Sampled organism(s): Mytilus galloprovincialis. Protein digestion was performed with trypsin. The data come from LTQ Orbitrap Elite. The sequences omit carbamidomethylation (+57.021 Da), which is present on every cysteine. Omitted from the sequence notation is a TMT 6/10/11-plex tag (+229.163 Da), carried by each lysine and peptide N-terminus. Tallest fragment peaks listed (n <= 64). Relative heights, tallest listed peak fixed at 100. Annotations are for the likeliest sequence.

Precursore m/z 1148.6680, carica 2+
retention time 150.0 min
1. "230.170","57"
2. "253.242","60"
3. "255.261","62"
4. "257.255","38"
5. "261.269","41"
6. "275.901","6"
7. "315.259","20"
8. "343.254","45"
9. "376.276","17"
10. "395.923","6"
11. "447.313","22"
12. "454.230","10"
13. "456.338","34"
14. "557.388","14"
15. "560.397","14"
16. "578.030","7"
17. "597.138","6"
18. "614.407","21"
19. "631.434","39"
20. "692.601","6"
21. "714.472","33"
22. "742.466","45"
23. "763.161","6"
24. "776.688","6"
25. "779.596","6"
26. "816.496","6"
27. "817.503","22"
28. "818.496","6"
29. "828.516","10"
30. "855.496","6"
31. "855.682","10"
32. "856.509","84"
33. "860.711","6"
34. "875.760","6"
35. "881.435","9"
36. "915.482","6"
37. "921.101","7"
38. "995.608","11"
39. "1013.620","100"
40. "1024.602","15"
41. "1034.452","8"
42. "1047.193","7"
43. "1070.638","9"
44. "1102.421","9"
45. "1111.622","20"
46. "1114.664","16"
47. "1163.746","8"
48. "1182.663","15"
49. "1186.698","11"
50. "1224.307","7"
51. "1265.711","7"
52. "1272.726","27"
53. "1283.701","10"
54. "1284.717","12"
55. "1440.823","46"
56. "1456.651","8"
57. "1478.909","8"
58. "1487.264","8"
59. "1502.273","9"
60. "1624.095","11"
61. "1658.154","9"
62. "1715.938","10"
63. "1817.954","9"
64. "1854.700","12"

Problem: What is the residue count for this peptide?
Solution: 19 residues.

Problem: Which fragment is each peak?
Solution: y1 +K = 376.276, y2 +A = 447.313, y3 +L = 560.397, y4 +A = 631.434, y6 +GE = 817.503, y8 +PV = 1013.620, y9 +T = 1114.664, y11 +SA = 1272.726, y13 +PA = 1440.823, b1 +L = 343.254, b2 +I = 456.338, b3 +T = 557.388, b4 +G = 614.407, b5 +Q = 742.466, b6 +N = 856.509, b8 +PA = 1024.602, b9 +S = 1111.622, b10 +A = 1182.663, b11 +T = 1283.701, y8-H2O = 995.608, b11-H2O = 1265.711, a1 = 315.259, a5 = 714.472, a6 = 828.516, internal-PVGEA = 454.230, whole tag = 230.170

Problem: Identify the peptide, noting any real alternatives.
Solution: LITGQNPASATPVGEALAK
Estimated probability: 0.99